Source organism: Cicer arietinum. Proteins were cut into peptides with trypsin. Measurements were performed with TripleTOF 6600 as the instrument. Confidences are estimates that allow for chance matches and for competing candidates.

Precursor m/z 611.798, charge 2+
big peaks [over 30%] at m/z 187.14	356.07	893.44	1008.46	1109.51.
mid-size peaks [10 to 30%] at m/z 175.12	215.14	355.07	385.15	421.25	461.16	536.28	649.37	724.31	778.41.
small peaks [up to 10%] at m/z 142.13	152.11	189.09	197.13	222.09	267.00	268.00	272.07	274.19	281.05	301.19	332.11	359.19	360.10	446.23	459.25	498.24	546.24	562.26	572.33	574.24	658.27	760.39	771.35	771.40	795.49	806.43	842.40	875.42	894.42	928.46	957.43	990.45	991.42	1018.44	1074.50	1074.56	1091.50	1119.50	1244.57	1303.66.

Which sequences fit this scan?
1. LTDDEIDFVR: 0.90

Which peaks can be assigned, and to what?
y8 1008.46, y9 1109.51, a2 187.14, y7 893.44, y5 649.37, y3 421.25, y4 536.28, b2 215.14, y6 778.41, y1 175.12, b5 574.24, y2 274.19, int DDE 360.10, b2-H2O 197.13, y6-H2O 760.39, y9-H2O 1091.50, a5 546.24, y7-H2O 875.42, y8-H2O 990.45

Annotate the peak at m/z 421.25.
m/z 421.25 is assigned as y3, that is, the last 3 residues (FVR), charge 1+.

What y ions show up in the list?
y1, y2, y3, y4, y5, y6, y7, y8 and y9.

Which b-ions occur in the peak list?
b2 and b5.

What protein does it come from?
Nicotinate phosphoribosyltransferase (LOC101500792, A0A1S2YSC5), residues 84 to 93.